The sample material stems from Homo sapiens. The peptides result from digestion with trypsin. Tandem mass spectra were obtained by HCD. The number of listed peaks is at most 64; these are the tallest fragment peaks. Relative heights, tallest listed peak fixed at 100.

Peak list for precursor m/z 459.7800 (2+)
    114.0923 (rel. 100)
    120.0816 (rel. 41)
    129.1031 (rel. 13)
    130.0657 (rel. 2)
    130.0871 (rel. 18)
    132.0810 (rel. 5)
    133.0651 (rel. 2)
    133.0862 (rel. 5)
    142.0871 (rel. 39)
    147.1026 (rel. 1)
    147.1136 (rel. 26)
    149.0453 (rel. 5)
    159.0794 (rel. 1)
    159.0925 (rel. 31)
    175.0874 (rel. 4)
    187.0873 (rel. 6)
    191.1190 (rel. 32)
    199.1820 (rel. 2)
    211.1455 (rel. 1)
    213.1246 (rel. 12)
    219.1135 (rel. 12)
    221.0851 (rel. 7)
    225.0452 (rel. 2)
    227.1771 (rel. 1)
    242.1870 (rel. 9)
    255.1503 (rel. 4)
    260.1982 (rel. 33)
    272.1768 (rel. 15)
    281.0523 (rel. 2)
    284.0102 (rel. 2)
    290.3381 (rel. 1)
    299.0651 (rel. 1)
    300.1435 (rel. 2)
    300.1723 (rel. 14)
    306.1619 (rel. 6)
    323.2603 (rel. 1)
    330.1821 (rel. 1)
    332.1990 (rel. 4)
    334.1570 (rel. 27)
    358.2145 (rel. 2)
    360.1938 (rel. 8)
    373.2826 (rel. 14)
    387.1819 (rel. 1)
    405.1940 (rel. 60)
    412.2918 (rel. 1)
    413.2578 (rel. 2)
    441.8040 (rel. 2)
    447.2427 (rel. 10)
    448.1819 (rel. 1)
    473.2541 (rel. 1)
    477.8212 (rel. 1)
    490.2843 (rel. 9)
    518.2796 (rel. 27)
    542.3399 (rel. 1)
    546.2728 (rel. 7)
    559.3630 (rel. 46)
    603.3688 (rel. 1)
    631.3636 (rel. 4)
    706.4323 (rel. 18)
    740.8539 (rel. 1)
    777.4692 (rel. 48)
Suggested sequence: [+42.0106]-VAFWIIK
Chance of being right: 99%
Other possibilities: none
Molecular formula: C48H71N9O9
Precursor error: +8.7 ppm
Share of listed intensity explained: 89%
Cleavages seen: 6 of 6
From protein: Dickkopf-like protein 1 (DKKL1, Q9UK85)
Position in protein: 167-173
Taxon: Homo sapiens
Order not fixed by the main ion series: none
Assignments:
- a1, 114.0923
- int AFW, 405.1940
- y6, 777.4692
- y4, 559.3630
- immonium F, 120.0816
- b1, 142.0871
- y2, 260.1982
- int AF-CO, 191.1190
- immonium W, 159.0925
- a4, 518.2796
- int FW, 334.1570
- y1, 147.1136
- y5, 706.4323
- y1-NH3, 130.0871
- int WI-CO, 272.1768
- int WI, 300.1723
- y3, 373.2826
- y1-H2O, 129.1031
- b2, 213.1246
- int AF, 219.1135
- int FWI, 447.2427
- y2-H2O, 242.1870
- b3, 360.1938
- b4, 546.2728
- int FW-CO, 306.1619
- a3, 332.1990
- int WII, 413.2578
- int II-CO, 199.1820
- int II, 227.1771
- y4-NH3, 542.3399